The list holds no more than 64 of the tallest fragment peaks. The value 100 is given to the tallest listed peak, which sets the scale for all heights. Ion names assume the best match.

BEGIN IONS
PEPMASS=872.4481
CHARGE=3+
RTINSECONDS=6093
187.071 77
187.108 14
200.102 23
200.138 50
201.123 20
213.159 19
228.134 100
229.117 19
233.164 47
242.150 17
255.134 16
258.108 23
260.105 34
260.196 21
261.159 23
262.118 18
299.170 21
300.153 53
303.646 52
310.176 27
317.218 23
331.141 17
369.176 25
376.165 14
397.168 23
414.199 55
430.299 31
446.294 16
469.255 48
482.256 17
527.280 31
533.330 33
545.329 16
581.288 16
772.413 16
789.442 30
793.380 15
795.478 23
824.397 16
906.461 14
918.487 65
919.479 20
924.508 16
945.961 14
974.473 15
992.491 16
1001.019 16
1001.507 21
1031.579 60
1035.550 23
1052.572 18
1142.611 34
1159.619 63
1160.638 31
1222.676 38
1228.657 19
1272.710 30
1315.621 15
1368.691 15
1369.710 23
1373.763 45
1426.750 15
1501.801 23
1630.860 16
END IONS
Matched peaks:
ion	m/z
y_2 +LK	260.196
y_3 +K(+58.01)	446.294
y_4 +S	533.330
y_6 +QQ	789.442
y_7 +E	918.487
y_8 +L	1031.579
y_9 +Q	1159.619
y_10 +L	1272.710
y_11 +T	1373.763
y_12 +Q	1501.801
y_13 +E	1630.860
b_2 +DA	187.071
b_3 +L	300.153
b_4 +N	414.199
b_5 +L	527.280
y_6-NH3	772.413
y_9-NH3	1142.611
b_4-NH3	397.168
b_6-NH3	581.288
AQ internal	200.102
LN-CO internal	200.138
LN internal	228.134
LQ internal	242.150
QE internal	258.108
QM internal	260.105
ALN internal	299.170
AQM internal	331.141
Possible identities: {"DALNLAQMQEQTLQLEQQSK(+58.01)LK": "70%"}
Measured neutral mass: 2614.322 Da

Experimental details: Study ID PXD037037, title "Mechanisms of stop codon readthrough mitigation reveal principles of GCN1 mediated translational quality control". The study covers Caenorhabditis elegans and Homo sapiens. Proteolysis: trypsin. Fragmentation: HCD; instrument: Q Exactive HF.